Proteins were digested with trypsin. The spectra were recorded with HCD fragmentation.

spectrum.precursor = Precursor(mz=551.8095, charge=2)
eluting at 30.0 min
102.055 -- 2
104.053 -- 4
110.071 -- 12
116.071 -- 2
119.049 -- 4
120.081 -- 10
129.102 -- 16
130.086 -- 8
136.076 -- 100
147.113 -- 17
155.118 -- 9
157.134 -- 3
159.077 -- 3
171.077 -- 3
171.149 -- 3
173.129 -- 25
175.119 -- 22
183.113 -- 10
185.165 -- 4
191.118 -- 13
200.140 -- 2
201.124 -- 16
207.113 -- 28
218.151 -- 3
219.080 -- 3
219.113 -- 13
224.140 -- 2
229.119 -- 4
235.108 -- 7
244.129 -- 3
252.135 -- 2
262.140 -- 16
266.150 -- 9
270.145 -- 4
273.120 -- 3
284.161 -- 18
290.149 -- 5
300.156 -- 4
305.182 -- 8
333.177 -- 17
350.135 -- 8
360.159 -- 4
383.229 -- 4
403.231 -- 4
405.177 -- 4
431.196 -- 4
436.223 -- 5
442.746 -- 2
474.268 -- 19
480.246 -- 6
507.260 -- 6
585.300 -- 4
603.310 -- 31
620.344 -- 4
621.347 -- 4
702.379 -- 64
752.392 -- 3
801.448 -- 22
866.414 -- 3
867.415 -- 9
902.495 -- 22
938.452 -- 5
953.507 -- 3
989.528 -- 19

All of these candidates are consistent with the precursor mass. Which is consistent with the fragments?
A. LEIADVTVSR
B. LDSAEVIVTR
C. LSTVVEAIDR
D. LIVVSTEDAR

Best fit: C
Ion matches (b and y): 2 for A, 3 for B, 10 for C and 2 for D.

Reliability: secure
Marked peaks: [(175.119, "y1"), (290.149, "y2"), (403.231, "y3"), (474.268, "y4"), (603.310, "y5"), (702.379, "y6"), (801.448, "y7"), (902.495, "y8"), (989.528, "y9"), (201.124, "b2"), (273.120, "y2-NH3"), (585.300, "y5-H2O"), (442.746, "y8-H2O^2"), (183.113, "b2-H2O"), (284.161, "b3-H2O"), (383.229, "b4-H2O"), (173.129, "a2"), (229.119, "internal VE"), (300.156, "internal VEA"), (102.055, "imm(E)")]